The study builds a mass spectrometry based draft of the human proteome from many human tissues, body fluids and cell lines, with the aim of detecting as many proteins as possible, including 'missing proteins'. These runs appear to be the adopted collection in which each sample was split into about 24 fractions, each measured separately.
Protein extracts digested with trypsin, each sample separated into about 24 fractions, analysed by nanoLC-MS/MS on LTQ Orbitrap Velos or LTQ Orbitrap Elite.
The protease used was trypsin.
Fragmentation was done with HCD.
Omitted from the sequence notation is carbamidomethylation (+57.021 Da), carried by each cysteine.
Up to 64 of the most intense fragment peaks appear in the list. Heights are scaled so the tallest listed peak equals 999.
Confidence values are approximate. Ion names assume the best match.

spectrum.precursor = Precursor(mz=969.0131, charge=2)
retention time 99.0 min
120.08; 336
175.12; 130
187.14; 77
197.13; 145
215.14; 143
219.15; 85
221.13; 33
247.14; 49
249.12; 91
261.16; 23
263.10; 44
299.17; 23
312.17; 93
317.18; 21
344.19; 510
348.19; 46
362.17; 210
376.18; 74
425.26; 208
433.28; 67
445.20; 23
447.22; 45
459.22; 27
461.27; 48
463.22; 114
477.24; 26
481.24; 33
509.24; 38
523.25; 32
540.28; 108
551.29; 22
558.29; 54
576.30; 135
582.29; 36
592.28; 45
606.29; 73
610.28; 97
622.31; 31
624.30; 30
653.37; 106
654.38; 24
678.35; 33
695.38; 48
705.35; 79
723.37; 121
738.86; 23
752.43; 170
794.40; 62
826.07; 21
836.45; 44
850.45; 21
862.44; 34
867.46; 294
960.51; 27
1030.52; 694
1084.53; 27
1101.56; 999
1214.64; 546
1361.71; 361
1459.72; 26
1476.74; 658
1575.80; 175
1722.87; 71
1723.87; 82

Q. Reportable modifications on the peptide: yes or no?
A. The answer is no.

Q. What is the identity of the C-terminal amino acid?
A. Arginine (R).

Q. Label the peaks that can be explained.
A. 175.12 y1 +R, 312.17 y2 +H, 425.26 y3 +L, 540.28 y4 +D, 653.37 y5 +L, 752.43 y6 +V, 867.46 y7 +D, 1030.52 y8 +Y, 1101.56 y9 +A, 551.29 y9²⁺, 1214.64 y10 +L, 1361.71 y11 +F, 1476.74 y12 +D, 1575.80 y13 +V, 1722.87 y14 +F, 215.14 b2 +IT, 461.27 b4 +FV, 576.30 b5 +D, 723.37 b6 +F, 836.45 b7 +L, 523.25 y4-NH3, 1084.53 y9-NH3, 1459.72 y12-NH3, 197.13 b2-H2O, 344.19 b3-H2O, 558.29 b5-H2O, 705.35 b6-H2O, 187.14 a2, 433.28 a4, 695.38 a6, 219.15 internal FV-CO, 221.13 internal TF-CO, 247.14 internal FV, 249.12 internal TF, 261.16 internal FL, 263.10 internal DF, 348.19 internal TFV, 376.18 internal DFL, 447.22 internal DFLA, 463.22 internal TFVD, 509.24 internal FVDF, 120.08 Imm-F, 1723.87 y14 M+1

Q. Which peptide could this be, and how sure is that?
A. ITFVDFLAYDVLDLHR 99%

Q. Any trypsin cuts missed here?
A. Missed sites: 0.

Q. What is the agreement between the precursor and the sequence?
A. We calculate m/z 969.0120, so the error is +1.1 ppm.